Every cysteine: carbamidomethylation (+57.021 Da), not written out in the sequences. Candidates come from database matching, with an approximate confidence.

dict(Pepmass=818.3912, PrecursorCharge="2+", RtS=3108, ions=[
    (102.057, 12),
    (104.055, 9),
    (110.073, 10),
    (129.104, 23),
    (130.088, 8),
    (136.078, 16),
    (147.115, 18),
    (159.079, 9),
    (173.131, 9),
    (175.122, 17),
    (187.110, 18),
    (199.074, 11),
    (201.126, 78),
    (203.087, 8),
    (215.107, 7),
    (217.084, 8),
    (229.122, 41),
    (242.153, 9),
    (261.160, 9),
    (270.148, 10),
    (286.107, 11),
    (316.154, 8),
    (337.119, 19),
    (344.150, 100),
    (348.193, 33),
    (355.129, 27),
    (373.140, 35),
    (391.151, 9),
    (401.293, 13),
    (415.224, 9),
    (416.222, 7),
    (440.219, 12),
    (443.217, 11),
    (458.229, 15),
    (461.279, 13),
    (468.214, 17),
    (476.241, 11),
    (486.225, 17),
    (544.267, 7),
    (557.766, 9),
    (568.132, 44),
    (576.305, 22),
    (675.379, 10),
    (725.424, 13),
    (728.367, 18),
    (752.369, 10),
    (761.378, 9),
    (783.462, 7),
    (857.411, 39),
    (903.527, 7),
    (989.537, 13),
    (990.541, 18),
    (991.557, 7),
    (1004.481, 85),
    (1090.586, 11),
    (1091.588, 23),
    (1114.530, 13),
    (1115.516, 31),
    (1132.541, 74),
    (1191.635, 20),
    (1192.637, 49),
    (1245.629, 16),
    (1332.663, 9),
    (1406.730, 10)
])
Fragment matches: 175.122: y1, 401.293: y3, 728.367: y6, 857.411: y7, 1004.481: y8, 1132.541: y9, 1245.629: y10, 1332.663: y11, 217.084: b2, 391.151: b4, 1114.530: y9-H2O, 1115.516: y9-NH3, 557.766: y9-H2O++, 199.074: b2-H2O, 286.107: b3-H2O, 373.140: b4-H2O, 486.225: b5-H2O, 102.057: a1, 344.150: internal-DDL, 416.222: internal-SSIQ
Call: ESSSIQFEN(-nh3)DDLLR
Confidence in the match: fair
Precursor neutral mass: 1634.768 Da

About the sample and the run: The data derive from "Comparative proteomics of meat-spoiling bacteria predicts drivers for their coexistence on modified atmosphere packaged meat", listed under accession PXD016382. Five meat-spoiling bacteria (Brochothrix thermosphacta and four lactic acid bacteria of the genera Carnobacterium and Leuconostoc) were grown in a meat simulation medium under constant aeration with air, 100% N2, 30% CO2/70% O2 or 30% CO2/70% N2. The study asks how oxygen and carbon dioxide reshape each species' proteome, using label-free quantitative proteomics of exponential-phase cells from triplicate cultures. Conditions of this sample: material: bacterial cells; medium: meat simulation medium; time: exponential growth phase. Enzyme: trypsin. These are HCD spectra acquired on Q Exactive HF-X.